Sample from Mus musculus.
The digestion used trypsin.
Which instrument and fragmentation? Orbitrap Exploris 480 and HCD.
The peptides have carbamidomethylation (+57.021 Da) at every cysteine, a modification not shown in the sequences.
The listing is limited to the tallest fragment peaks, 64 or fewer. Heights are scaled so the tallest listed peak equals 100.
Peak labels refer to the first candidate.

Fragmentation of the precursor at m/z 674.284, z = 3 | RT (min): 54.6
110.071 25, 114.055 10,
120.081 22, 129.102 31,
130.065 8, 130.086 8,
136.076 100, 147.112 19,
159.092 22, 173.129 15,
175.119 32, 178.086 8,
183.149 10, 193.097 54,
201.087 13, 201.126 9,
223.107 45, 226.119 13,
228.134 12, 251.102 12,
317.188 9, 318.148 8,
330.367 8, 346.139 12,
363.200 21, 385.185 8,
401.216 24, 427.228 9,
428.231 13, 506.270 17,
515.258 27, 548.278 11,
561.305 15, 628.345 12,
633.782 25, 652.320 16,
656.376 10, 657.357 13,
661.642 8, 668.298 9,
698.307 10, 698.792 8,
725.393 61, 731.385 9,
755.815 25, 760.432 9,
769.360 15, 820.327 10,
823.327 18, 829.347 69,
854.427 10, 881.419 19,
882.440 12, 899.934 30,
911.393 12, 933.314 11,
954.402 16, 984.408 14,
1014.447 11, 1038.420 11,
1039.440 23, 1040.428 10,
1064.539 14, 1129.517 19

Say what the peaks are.
175.119 [y1] | 401.216 [y3] | 515.258 [y4] | 628.345 [y5] | 725.393 [y6] | 363.200 [y6²⁺] | 854.427 [y7] | 633.782 [y10²⁺] | 698.307 [y11²⁺] | 755.815 [y12²⁺] | 829.347 [y13²⁺] | 954.402 [y15²⁺] | 114.055 [b1] | 201.087 [b2] | 346.139 [b3-H2O] | 223.107 [int. SY-CO] | 228.134 [int. LN] | 251.102 [int. SY] | 110.071 [imm H] | 120.081 [imm F] | 136.076 [imm Y]

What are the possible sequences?
1) (ac)-ASYFDEHDCEPLNPER, near certain

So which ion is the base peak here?
The peak at m/z 136.076 comes from imm Y, that is, the immonium ion of tyrosine.

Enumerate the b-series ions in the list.
b1 and b2.

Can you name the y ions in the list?
y1, y3, y4, y5, y6, y7, y10, y11, y12, y13 and y15.

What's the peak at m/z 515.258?
m/z: 515.258 | Ion: y4 | Description: the last 4 residues (NPER), charge 1+